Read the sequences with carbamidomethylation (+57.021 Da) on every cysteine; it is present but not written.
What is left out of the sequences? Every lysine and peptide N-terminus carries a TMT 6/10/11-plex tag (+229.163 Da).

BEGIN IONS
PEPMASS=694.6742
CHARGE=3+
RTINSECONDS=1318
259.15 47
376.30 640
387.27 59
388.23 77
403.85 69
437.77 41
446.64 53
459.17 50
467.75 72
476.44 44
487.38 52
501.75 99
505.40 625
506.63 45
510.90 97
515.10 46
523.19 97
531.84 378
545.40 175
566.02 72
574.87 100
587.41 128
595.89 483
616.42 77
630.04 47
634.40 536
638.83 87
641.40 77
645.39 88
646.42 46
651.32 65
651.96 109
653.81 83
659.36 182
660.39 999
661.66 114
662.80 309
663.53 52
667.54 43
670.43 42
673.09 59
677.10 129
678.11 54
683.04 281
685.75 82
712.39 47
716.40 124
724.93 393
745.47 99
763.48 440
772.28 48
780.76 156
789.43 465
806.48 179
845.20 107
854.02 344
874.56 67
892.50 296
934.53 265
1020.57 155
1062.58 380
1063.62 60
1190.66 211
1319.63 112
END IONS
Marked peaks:
376.30,y1
467.75,b6++
487.38,y2-H2O
505.40,y2
510.90,y6++
531.84,b7++
545.40,b3
566.02,y7-H2O++
574.87,y7++
595.89,b8++
616.42,y3-H2O
630.04,y8-H2O++
634.40,y3
638.83,y8++
641.40,b4-H2O
659.36,b4
660.39,b9++
712.39,y9++
724.93,b10++
745.47,y4-H2O
763.48,y4
789.43,b11++
806.48,b5
845.20,b12-H2O++
854.02,b12++
892.50,y5
934.53,b6
1020.57,y6
1062.58,b7
1063.62,b7 M+1
1190.66,b8
1319.63,b9
Likeliest peptide: SDLNM[Oxidation]QQQEEEEK - 99%
PTMs: oxidation on M5; Formula: C79[13C]8H142N20[15N]2O34S; Precursor error: +0.9 ppm; Explained intensity: 75%; Cleavages seen: 10 of 12; Protein match: Bridge-like lipid transfer protein family member 2 (BLTP2, Q14667); Protein positions: 2199-2211; Measured neutral mass: 2081.001 Da

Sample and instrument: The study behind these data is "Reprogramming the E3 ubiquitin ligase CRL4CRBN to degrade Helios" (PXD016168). Sample from Homo sapiens. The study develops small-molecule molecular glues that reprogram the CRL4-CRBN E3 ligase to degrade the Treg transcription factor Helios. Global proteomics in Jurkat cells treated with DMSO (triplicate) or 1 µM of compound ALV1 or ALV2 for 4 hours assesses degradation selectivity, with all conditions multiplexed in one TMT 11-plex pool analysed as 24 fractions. Sample details: run type: fraction series; strain: Jurkat; material: cells; health: T-cell acute lymphoblastic leukemia cell line; time: 4 hours; tmt channels: vehicle (DMSO) x3, ALV1 1 µM, ALV2 1 µM; fraction: 11. Protein digestion was performed with trypsin. For these measurements the instrument was Orbitrap Fusion Lumos and fragmentation was done by CID. The fragment scans are low resolution (about ±0.5 m/z).